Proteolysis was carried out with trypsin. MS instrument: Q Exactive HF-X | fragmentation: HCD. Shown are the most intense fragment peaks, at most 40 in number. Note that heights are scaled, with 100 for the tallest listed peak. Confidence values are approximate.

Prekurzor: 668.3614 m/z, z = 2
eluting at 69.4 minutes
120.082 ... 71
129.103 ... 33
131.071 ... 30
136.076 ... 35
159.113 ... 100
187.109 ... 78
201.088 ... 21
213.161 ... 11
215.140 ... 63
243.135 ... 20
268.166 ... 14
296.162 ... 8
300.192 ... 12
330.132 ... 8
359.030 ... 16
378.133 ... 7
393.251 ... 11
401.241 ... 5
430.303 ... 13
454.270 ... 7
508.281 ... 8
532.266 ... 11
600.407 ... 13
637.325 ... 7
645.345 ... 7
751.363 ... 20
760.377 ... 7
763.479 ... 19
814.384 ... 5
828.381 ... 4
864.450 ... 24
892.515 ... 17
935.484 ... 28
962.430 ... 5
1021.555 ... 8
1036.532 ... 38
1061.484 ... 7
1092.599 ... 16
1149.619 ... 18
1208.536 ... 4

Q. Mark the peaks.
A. 159.113 is a2+, 187.109 is b2+, 120.082 is imm F, 215.140 is int. LT, 1036.532 is y9+, 129.103 is y1-H2O+, 935.484 is y8+, 864.450 is y7+, 751.363 is y6+, 1149.619 is y10+, 300.192 is b3+, 213.161 is int. VL, 393.251 is y3+, 508.281 is y4+, 637.325 is y5+, 454.270 is b5-H2O+, 401.241 is b4+

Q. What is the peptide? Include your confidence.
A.
#1 SVLTALNEDFVK - 0.99

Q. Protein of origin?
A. Stearoyl-CoA desaturase (PF3D7_0511200, Q8I0W9), residues 775 to 786.

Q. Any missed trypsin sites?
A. No missed cleavages.